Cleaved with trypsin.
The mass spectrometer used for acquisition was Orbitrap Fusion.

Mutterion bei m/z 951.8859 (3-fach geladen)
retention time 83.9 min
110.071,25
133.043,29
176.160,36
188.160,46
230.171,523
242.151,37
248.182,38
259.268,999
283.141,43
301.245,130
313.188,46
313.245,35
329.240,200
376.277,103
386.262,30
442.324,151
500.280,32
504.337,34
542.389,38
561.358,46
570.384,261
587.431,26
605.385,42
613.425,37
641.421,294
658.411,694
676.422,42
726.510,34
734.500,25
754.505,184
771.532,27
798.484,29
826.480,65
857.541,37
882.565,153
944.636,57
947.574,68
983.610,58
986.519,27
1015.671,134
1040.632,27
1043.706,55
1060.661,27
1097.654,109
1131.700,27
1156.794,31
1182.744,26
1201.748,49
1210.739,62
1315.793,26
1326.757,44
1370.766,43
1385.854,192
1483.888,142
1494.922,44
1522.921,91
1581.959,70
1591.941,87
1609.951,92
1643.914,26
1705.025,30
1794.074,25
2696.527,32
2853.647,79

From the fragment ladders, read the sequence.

Precursor: m/z 951.8859; charge: 3+; neutral mass: 2852.636 Da.

The y series is read from the C-terminus and starts from water plus a proton (19.018):
y1 376.277: +357.259 = K(+229.16)
y2 504.337: +128.060 = Q
y3 561.358: +57.021 = G
y4 658.411: +97.053 = P
y5 1015.671: +357.260 = K(+229.16)
y6 1201.748: +186.077 = W
y7 1315.793: +114.045 = N
y9 1483.888: +168.095 = a gap that could be A + P
y10 1643.914: +160.026 = C(+57.02)
Step from the last y ion to MH+: 1209.73 = a gap (residues unknown)

The b-ion series, read from the N-terminus, with a start of 1.007 (one proton):
b1 329.240: +328.233 = V with the terminal +229.16
b2 442.324: +113.084 = L/I
b3 570.384: +128.060 = Q
b4 641.421: +71.037 = A
b5 754.505: +113.084 = L/I
b6 882.565: +128.060 = Q
b7 983.610: +101.045 = T
b8 1040.632: +57.022 = G
b9 1097.654: +57.022 = G
b10 1210.739: +113.085 = L/I
b11 1370.766: +160.027 = C(+57.02)

Putting the steps together: (tmt)-VLQALQTGGLC(cam)<gap 168.095>NWK(tmt)PGQK(tmt). This is not a full sequence. I and L are not distinguished.

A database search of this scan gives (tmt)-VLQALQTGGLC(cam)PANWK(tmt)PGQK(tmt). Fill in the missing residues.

The gap of 168.095 is PA, calculated 168.090.
Its calculated mass is 2852.630 Da, and the precursor gives 2852.636.

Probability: 0.99
Labelled peaks:
* 133.043 = C(cam) immonium
* 230.171 = cleaved tag
* 242.151 = int. LQ
* 283.141 = int. PAN
* 301.245 = a1
* 313.188 = int. LQA
* 329.240 = b1
* 376.277 = y1
* 442.324 = b2
* 504.337 = y2
* 542.389 = a3
* 561.358 = y3
* 570.384 = b3
* 613.425 = a4
* 641.421 = b4
* 658.411 = y4
* 726.510 = a5
* 754.505 = b5
* 826.480 = int. PANWK(tmt)
* 882.565 = b6
* 983.610 = b7
* 1015.671 = y5
* 1040.632 = b8
* 1097.654 = b9
* 1182.744 = a10
* 1201.748 = y6
* 1210.739 = b10
* 1315.793 = y7
* 1370.766 = b11
* 1483.888 = y9
* 1643.914 = y10
* 2853.647 = precursor
Probable second peptide in the scan: (tmt)-K(tmt)FPLVLGGDHSIAIGTLAGTAK(tmt) [z=3] - y4 605.385, y5 676.422, b2 734.500, b4 944.636, y8 947.574, b5 1043.706, y9 1060.661, y10 1131.700, b6 1156.794, b9 1385.854, b10 1522.921, b11 1609.951, b13 1794.074